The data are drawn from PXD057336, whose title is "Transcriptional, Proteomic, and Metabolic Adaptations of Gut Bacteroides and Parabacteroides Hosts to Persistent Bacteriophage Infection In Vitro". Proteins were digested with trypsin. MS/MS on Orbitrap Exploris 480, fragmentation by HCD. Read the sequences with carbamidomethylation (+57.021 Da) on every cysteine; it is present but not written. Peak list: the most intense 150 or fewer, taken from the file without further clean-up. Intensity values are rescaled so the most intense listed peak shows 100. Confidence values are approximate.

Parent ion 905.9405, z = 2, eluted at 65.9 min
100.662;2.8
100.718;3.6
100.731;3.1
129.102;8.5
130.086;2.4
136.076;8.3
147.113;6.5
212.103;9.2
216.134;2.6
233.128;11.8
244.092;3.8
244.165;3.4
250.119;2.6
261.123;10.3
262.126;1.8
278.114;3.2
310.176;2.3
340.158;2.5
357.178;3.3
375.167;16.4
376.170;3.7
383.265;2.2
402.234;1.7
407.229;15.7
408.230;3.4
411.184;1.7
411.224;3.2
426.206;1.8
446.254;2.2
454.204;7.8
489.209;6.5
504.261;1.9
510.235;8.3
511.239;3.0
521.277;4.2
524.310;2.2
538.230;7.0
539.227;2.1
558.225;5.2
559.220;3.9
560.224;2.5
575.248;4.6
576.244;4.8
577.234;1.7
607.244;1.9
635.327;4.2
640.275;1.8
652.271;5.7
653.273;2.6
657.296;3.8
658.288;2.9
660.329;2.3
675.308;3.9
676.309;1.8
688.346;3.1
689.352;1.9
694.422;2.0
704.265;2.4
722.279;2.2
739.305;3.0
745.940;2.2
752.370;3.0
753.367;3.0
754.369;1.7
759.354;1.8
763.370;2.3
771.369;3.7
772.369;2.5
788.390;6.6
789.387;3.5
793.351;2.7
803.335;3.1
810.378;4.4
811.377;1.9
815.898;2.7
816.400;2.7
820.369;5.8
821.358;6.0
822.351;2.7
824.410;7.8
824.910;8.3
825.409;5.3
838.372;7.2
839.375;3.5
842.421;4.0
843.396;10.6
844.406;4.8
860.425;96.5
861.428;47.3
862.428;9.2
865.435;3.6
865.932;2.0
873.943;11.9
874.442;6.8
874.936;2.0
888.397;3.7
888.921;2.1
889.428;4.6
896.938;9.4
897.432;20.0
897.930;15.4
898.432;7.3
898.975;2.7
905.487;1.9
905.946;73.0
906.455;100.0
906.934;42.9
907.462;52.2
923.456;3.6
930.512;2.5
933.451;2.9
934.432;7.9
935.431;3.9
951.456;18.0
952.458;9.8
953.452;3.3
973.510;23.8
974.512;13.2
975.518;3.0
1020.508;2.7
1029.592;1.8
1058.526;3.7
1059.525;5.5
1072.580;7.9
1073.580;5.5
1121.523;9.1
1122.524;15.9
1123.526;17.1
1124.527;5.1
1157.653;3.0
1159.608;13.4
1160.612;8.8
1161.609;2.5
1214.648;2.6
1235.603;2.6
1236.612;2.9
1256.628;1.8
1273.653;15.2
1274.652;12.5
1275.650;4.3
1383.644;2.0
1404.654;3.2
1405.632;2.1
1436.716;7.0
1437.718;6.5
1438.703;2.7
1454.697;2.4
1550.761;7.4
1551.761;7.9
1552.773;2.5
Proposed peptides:
1) YPNYNSVIPQNNPYK (confidence 0.99)
Formula: C83H119N21O25
Theoretical neutral mass: 1809.8686 Da
Backbone bonds with an ion: 13 of 14
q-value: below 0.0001
Observed mass: 1809.866 Da
Order taken from the database: Q10-N11
Annotated peaks: [(129.102, "y1-H2O"), (130.086, "y1-NH3"), (136.076, "Y immonium"), (147.113, "y1"), (212.103, "internal PN"), (233.128, "a2"), (250.119, "internal NY-CO"), (261.123, "b2"), (262.126, "b2 13C"), (278.114, "internal NY"), (310.176, "y2"), (375.167, "b3"), (376.170, "b3 13C"), (407.229, "y3"), (408.230, "y3 13C"), (454.204, "internal PQNN"), (489.209, "internal PNYN"), (510.235, "a4"), (511.239, "a4 13C"), (521.277, "y4"), (538.230, "b4"), (576.244, "internal PNYNS"), (652.271, "b5"), (653.273, "b5 13C"), (675.308, "internal PNYNSV"), (676.309, "internal PNYNSV 13C"), (722.279, "b6-NH3"), (739.305, "b6"), (763.370, "y6"), (810.378, "a7"), (811.377, "a7 13C"), (815.898, "y14-NH3++"), (816.400, "y14-NH3++ 13C"), (820.369, "b7-H2O"), (824.410, "y14++"), (824.910, "y14++ 13C"), (825.409, "y14++ 13C2"), (838.372, "b7"), (839.375, "b7 13C"), (843.396, "y7-NH3"), (844.406, "y7-NH3 13C"), (860.425, "y7"), (861.428, "y7 13C"), (862.428, "y7 13C2"), (896.938, "p-H2O++"), (897.432, "p-NH3++"), (897.930, "p-NH3++ 13C"), (898.432, "p-NH3++ 13C2"), (905.946, "p++"), (906.455, "p++ 13C"), (923.456, "a8"), (933.451, "b8-H2O"), (934.432, "b8-NH3"), (935.431, "b8-NH3 13C"), (951.456, "b8"), (952.458, "b8 13C"), (973.510, "y8"), (974.512, "y8 13C"), (975.518, "y8 13C2"), (1072.580, "y9"), (1073.580, "y9 13C"), (1159.608, "y10"), (1160.612, "y10 13C"), (1161.609, "y10 13C2"), (1256.628, "y11-NH3"), (1273.653, "y11"), (1274.652, "y11 13C"), (1275.650, "y11 13C2"), (1404.654, "b12"), (1436.716, "y12"), (1437.718, "y12 13C"), (1550.761, "y13"), (1551.761, "y13 13C"), (1552.773, "y13 13C2")]